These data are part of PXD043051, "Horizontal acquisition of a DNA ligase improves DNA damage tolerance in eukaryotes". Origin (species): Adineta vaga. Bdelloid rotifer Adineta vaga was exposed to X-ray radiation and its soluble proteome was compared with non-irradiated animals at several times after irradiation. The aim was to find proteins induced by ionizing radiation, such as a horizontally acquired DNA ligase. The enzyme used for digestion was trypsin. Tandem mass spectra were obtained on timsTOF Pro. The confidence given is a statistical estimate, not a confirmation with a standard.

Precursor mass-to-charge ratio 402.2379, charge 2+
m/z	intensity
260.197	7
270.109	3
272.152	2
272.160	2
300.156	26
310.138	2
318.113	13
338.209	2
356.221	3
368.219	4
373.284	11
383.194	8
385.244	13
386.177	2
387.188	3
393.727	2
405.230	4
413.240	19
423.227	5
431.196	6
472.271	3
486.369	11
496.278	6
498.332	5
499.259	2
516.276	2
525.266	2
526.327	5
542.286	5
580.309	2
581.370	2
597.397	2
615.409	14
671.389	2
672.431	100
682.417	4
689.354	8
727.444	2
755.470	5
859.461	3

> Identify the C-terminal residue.
K = lysine.

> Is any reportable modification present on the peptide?
No reportable modification.

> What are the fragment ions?
y2+ +IK = 260.20 | y3+ +L = 373.28 | y4+ +L = 486.37 | y5+ +E = 615.41 | y6+ +G = 672.43 | b3+ +MGE = 318.11 | b4+ +L = 431.20 | y5-H2O+ = 597.40 | parent-NH3++ = 393.73 | int GEL = 300.16 | int ELL-H2O = 338.21 | int ELL = 356.22 | int GELL = 413.24

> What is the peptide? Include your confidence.
  MGELLIK, probable
  MGELLLK, unlikely
The I/L forms fit the peaks equally well.
Probable second peptide in the scan: AC[+57.0215]DGIFHMVR (3+), giving y3+ = 405.23 | y4+ = 542.29 | y5+ = 689.35 | y7+ = 859.46